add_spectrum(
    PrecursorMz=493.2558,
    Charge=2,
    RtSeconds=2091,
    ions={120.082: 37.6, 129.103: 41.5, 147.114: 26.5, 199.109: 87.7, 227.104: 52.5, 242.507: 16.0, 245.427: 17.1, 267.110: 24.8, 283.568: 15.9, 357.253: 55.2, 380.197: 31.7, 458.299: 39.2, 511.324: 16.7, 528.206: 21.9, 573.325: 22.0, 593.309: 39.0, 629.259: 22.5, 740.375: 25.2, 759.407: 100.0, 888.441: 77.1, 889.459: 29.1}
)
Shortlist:
* PEWDTPIK 99%
Modified residues: none
Formula: C46H68N10O14
Explained intensity: 59%
Cleavages seen: 5 of 7
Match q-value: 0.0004
From protein: Glutamate synthase (NADPH/NADH) small chain (SAMN02745219_02206, A0A1M6I5E3)
Precursor neutral mass: 984.497 Da
Termini: one end was not made by the enzyme
Order not shown by the fragments: P1-E2, P6-I7
Marked peaks: 759.41 -> y6; 199.11 -> a2; 357.25 -> y3; 227.10 -> b2; 129.10 -> y1-H2O; 458.30 -> y4; 147.11 -> y1; 629.26 -> b5; 573.33 -> y5; 528.21 -> b4

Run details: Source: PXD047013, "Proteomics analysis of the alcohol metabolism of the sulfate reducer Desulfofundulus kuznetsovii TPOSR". The sample was taken from Desulfofundulus sp. TPOSR. Sample conditions: strain: TPOSR (DSM 110707); genome: GCF_011393055.1; material: cells; time: mid-exponential phase. Protease for the digest: trypsin. Instrument: Orbitrap Exploris 480 (fragmentation by HCD).